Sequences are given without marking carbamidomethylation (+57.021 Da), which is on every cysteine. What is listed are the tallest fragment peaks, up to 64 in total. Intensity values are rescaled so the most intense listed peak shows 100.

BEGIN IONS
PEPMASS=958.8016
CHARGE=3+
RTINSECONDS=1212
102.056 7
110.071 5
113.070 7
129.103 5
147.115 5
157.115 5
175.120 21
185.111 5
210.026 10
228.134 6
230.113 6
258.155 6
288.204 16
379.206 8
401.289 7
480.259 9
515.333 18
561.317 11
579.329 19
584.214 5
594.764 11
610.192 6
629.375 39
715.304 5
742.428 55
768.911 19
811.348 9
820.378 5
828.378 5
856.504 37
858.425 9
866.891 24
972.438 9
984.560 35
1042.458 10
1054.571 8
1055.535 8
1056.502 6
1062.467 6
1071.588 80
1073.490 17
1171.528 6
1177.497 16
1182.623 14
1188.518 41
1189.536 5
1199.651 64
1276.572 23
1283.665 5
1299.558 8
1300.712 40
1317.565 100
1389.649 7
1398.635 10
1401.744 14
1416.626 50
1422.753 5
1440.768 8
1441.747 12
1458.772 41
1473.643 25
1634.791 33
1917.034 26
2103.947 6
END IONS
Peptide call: ALGHTVYDDTDEVGTTQSQNLNNIIR
P(correct): 99%
Monoisotopic mass: 2873.3791 Da; Precursor error: +1.3 ppm; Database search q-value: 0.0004
What each peak is: y1 = 175.120, y2 = 288.204, y3 = 401.289, y4 = 515.333, y5 = 629.375, y7 = 856.504, y8 = 984.560, y9 = 1071.588, y10 = 1199.651, y11 = 1300.712, y12 = 1401.744, y13 = 1458.772, b4 = 379.206, b5 = 480.259, b6 = 579.329, b9 = 972.438, b10 = 1073.490, b11 = 1188.518, b11++ = 594.764, b12 = 1317.565, b13 = 1416.626, b14 = 1473.643, y9-NH3 = 1054.571, y10-NH3 = 1182.623, y11-NH3 = 1283.665, y13-H2O = 1440.768, y13-NH3 = 1441.747, b6-H2O = 561.317, b12-H2O = 1299.558, b13-H2O = 1398.635, b22-H2O++ = 1171.528, NL internal = 228.134, TQ internal = 230.113, immonium E = 102.056, immonium H = 110.071

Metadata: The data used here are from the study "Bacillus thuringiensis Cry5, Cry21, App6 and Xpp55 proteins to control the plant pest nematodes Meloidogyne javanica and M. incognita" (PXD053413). The origin of the sample is Bacillus thuringiensis. The study tested the toxicity of Bacillus thuringiensis crystal proteins (Cry5, Cry21, App6, Xpp55) against the root-knot nematodes Meloidogyne javanica and M. incognita, in vitro and in planta with wild Bt strains. A single proteomic run was acquired, probably to identify the crystal proteins of a Bt strain. The protein sample was treated with trypsin for digestion. The measurements were made on TripleTOF 6600.